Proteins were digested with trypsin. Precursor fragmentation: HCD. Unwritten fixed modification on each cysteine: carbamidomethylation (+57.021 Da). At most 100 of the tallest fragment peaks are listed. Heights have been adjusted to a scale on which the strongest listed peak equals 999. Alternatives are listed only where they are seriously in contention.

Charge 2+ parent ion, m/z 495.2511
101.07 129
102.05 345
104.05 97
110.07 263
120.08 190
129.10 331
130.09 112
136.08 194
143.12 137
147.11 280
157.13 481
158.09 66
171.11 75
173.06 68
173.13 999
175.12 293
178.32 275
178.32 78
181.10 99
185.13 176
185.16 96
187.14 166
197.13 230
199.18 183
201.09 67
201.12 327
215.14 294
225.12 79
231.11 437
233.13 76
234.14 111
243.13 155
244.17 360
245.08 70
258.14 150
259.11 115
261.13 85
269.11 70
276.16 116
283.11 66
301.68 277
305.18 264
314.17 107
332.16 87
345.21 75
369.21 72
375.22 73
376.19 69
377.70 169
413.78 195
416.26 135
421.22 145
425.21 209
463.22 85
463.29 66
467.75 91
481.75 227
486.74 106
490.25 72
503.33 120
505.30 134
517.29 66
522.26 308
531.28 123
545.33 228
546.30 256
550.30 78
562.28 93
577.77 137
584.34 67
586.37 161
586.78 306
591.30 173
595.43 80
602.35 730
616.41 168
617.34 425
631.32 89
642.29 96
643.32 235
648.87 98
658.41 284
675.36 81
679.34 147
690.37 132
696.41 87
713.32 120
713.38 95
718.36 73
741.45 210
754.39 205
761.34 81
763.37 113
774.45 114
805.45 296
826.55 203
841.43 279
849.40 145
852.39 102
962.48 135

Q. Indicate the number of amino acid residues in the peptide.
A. Number of residues: 9.

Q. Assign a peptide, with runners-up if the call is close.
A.
1. [-17.0265]-QFEPTVASK, probability 0.99

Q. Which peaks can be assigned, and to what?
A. Q immonium (101.07); E immonium (102.05); F immonium (120.08); y1-H2O (129.10); y1-NH3 (130.09); y1 (147.11); a2 (231.11); y2 (234.14); b2 (259.11); y6²⁺ (301.68); y3 (305.18); parent-NH3²⁺ (486.74); y5 (505.30); y6-H2O (584.34); y6 (602.35); y7-H2O (713.38)
Likely also present: SLIEAMSHAGISNR, charge 3, m/z 495.92; its peaks: y1 (175.12); b2 (201.12); y3 (376.19); y5 (546.30); y6 (617.34); y7 (754.39); y8 (841.43)